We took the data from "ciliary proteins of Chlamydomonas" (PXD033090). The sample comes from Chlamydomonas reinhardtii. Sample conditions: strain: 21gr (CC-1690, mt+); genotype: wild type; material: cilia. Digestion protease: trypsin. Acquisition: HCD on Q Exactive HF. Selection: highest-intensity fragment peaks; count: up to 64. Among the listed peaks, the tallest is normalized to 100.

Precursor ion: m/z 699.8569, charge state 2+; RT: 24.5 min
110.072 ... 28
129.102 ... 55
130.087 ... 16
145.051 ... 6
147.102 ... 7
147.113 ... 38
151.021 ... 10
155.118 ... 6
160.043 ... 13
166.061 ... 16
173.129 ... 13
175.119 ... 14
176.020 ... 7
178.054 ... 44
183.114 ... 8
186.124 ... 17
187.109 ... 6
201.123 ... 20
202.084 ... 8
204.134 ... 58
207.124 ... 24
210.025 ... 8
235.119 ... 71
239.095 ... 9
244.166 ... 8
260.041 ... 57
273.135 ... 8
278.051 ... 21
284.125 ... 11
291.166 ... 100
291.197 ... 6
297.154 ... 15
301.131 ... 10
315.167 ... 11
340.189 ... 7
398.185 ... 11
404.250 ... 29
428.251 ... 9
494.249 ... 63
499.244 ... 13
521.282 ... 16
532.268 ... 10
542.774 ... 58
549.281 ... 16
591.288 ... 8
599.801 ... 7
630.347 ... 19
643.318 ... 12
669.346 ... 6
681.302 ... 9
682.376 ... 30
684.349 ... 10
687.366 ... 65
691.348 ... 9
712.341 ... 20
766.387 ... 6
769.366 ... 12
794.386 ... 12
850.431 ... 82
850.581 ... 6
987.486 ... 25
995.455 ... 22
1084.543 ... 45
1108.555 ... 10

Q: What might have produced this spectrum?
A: LSNPHYGPEISGK (confidence 0.99)

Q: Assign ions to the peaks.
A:
147.113  y1
204.134  y2
291.166  y3
404.250  y4
630.347  y6
687.366  y7
850.431  y8
987.486  y9
494.249  y9^2+
1084.543  y10
542.774  y10^2+
599.801  y11^2+
643.318  y12^2+
201.123  b2
315.167  b3
549.281  b5
712.341  b6
769.366  b7
995.455  b9
1108.555  b10
129.102  y1-18
130.087  y1-17
186.124  y2-18
187.109  y2-17
591.288  y11-17^2+
183.114  b2-18
297.154  b3-18
173.129  a2
521.282  a5
684.349  a6
691.348  precursor-17^2+
202.084  internal SN
207.124  internal PH-28
235.119  internal PH
273.135  internal HY-28
284.125  internal GPE
301.131  internal HY
340.189  internal PEI
398.185  internal PHY
681.302  internal PHYGPE
110.072  imm(H)